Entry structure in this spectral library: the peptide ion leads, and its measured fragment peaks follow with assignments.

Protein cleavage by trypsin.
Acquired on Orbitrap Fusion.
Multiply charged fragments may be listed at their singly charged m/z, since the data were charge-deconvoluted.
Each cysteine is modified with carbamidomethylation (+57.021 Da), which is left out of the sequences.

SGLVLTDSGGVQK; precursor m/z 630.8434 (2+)
(1003.532 39) "y10"
(944.492 217)
(943.474 44)
(904.471 330) "y9"
(831.406 490)
(830.401 161)
(791.390 312) "y8"
(760.370 278)
(759.367 91)
(621.700 30)
(596.303 167)
(579.284 113)
(575.312 122) "y6"
(468.246 343)
(429.199 33)
(363.165 75)
(357.214 63) "b4"
(333.003 29)
(329.216 70) "a4"
(316.113 801)
(314.171 38)
(305.181 314)
(305.147 30)
(298.104 56)
(292.129 224)
(288.120 61)
(275.172 54) "y2"
(258.145 619) "b3"
(243.133 54)
(240.133 52) "b3-18"
(235.107 36)
(231.613 47)
(230.079 29)
(221.766 70)
(221.744 47)
(215.140 129)
(213.123 34)
(210.025 131)
(204.135 177)
(201.087 89)
(199.182 47)
(197.129 31)
(190.402 33)
(187.143 30)
(187.107 32)
(187.071 999)
(186.123 30)
(185.869 31)
(185.165 94)
(185.128 28)
(178.053 162)
(175.119 148)
(173.091 35)
(169.061 30)
(163.353 28)
(159.076 816)
(157.097 35)
(147.113 125) "y1"
(141.066 102)
(136.076 308)
(134.766 29)
(130.086 86) "y1-17"
(130.050 64)
(129.102 243) "y1-18"
(125.441 26)
(110.071 37)
(102.055 239)
(101.072 83) "imm Q"
(100.113 59)
P(correct): 99%

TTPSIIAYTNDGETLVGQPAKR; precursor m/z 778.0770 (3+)
(1832.945 636) "y17"
(1719.866 741) "y16"
(1719.793 32)
(1648.826 395) "y15"
(1648.774 54)
(1646.664 48)
(1554.771 999)
(1485.763 294) "y14"
(1485.750 100)
(1384.698 56)
(1270.673 63) "y12"
(1155.639 256) "y11"
(1066.067 109)
(1065.544 105)
(1017.038 52) "y19(2+)"
(974.531 34)
(974.018 42)
(973.503 55)
(969.589 250) "y9"
(868.533 158) "y8"
(851.920 44) "y16-17(2+)"
(826.410 29)
(823.844 32)
(755.451 444) "y7"
(733.806 27)
(711.044 32)
(692.861 80) "y13(2+)"
(686.343 38)
(656.384 854) "y6"
(645.361 97) "PSIIAY internal"
(599.360 67) "y5"
(578.329 60) "y11(2+)"
(500.271 27) "b5"
(494.187 45) "YTND internal"
(485.793 27)
(482.294 80) "PSIIA internal"
(471.303 511) "y4"
(464.283 38)
(454.289 37)
(411.261 190) "PSII internal"
(393.247 29)
(383.265 111)
(378.226 45) "y7(2+)"
(369.173 31) "b4-18"
(353.256 36)
(351.203 46)
(336.157 28) "AYT internal"
(331.133 43)
(314.207 34) "SII internal"
(310.214 46)
(298.176 630) "PSI internal"
(291.129 195)
(283.141 307) "GQP internal"
(280.166 479) "PSI-18 internal"
(270.181 76) "LVG internal"
(268.166 103)
(265.118 35) "YT internal"
(242.152 27)
(235.110 36) "AY internal"
(230.077 29) "ND internal"
(227.174 43) "II internal"
(216.098 28) "TN internal"
(215.140 53) "TL internal"
(212.022 33)
(210.025 261)
(207.113 52) "AY-28 internal"
(203.102 266) "b2"
(201.123 49) "SI internal"
(199.181 60) "II-28 internal"
(197.128 66) "TL-18 internal"
(192.015 30)
(190.082 253)
(187.070 29) "GE internal"
(185.128 49) "IA internal"
(185.092 432) "b2-18"
(178.053 139)
(175.120 99) "y1"
(175.105 279) "a2"
(173.129 28) "SI-28 internal"
(173.056 287) "DG internal"
(172.107 104)
(169.134 59)
(169.097 127) "PA internal"
(167.081 263)
(159.092 114)
(159.076 98) "GE-28 internal"
(157.097 295) "VG internal"
(155.081 27)
(147.113 29)
(141.102 75) "PA-28 internal"
(140.071 29)
(136.076 158) "imm Y"
(133.061 449)
(130.086 316)
(130.066 44)
(129.102 59) "VG-28 internal"
(120.081 48)
(112.076 56)
(102.055 28) "imm E"
(101.071 89) "imm Q"
P(correct): 99%

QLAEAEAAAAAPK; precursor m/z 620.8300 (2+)
(1242.516 124)
(999.508 377) "y11"
(870.473 128)
(799.419 223)
(756.343 172)
(611.827 212) "parent-18(2+)"
(574.885 119)
(504.589 109)
(410.957 177)
(370.173 118)
(315.202 287) "y3"
(313.186 135) "b3"
(296.163 190) "b3-17"
(285.873 104)
(283.141 490)
(244.165 999) "y2"
(243.134 178)
(242.150 326) "b2"
(234.051 102)
(226.155 108) "y2-18"
(224.141 208) "b2-18"
(221.015 420)
(215.139 300)
(214.712 112)
(214.155 834) "a2"
(210.025 298)
(201.086 527)
(197.128 399)
(196.145 222)
(186.086 121)
(178.053 241)
(176.020 188)
(172.108 133)
(171.076 159)
(160.042 208)
(147.113 263) "y1"
(142.377 99)
(136.076 559)
(133.061 121)
(130.086 187) "y1-17"
(129.102 703) "y1-18"
(129.067 188)
(122.918 100)
(120.081 279)
(110.071 324)
(102.055 169) "imm E"
(101.071 435) "a1"
P(correct): 99%